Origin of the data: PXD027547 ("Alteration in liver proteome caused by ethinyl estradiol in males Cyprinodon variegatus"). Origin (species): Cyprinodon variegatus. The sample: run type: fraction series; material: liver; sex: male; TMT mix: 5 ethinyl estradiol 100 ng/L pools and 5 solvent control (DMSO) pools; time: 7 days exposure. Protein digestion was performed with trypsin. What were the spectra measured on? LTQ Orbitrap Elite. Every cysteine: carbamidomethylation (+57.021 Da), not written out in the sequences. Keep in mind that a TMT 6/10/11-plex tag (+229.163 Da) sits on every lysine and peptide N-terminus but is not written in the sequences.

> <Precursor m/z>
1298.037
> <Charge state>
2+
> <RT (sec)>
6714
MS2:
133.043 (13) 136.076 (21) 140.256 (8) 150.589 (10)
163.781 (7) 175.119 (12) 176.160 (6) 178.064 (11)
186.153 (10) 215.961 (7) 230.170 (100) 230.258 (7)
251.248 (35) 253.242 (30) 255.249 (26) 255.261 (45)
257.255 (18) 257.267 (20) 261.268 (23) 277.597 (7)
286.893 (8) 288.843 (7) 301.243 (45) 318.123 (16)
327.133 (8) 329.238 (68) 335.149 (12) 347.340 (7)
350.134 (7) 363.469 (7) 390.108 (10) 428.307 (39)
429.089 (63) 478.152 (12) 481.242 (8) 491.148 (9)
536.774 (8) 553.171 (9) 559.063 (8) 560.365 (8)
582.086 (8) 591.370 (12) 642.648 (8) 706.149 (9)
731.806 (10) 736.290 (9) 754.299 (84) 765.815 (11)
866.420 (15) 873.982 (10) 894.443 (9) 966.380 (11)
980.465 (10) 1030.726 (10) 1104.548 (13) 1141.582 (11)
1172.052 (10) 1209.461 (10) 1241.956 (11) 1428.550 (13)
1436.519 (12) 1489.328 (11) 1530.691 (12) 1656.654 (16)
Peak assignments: Imm-C(cam) (133.043), Imm-Y (136.076), y1 (175.119), intact tag (230.170), a1 (301.243), y2-NH3 (318.123), b1 (329.238), y2 (335.149), CDN internal (390.108), b2 (428.307), y3-NH3 (478.152), YCDN internal (553.171), b3 (591.370), y6-H2O (736.290), y6 (754.299), b5 (866.420), y8 (966.380), b6 (980.465)
Call: VVYCDNYYYCPDGTTCCR, confident, 99%
Mods: only the fixed ones
Elemental formula: C107[13C]4H160N27[15N]O36S4
Matched intensity: 45%
Cleavages seen: 9 of 17
Specificity: one end was not made by the enzyme